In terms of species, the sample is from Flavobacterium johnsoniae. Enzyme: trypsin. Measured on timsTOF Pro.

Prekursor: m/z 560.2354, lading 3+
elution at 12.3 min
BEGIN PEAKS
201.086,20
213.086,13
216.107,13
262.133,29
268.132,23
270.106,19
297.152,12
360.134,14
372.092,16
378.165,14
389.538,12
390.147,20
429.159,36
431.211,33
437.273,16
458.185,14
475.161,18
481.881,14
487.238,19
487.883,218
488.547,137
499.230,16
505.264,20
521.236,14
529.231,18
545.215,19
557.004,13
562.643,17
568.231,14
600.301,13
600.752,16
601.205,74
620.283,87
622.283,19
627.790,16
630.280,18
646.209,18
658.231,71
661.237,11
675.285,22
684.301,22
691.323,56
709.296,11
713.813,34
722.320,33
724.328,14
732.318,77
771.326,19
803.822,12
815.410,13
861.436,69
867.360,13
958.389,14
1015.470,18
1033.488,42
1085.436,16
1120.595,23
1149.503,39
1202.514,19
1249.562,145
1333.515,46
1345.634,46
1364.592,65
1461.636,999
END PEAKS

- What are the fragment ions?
  505.264 [y4]; 620.283 [y5 +D]; 691.323 [y6 +A]; 861.436 [y8 +GI]; 431.211 [y8++]; 1033.488 [y10 +GD]; 1249.562 [y12 +TD]; 1364.592 [y13 +D]; 1461.636 [y14 +P]; 487.883 [y14+++]; 646.209 [b6]; 360.134 [y3-NH3]; 1015.470 [y10-H2O]; 722.320 [y14-H2O++]; 213.086 [internal PD]

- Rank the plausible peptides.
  {"GC[Carbamidomethyl]PDTDGDGIADKDDK": "confident"}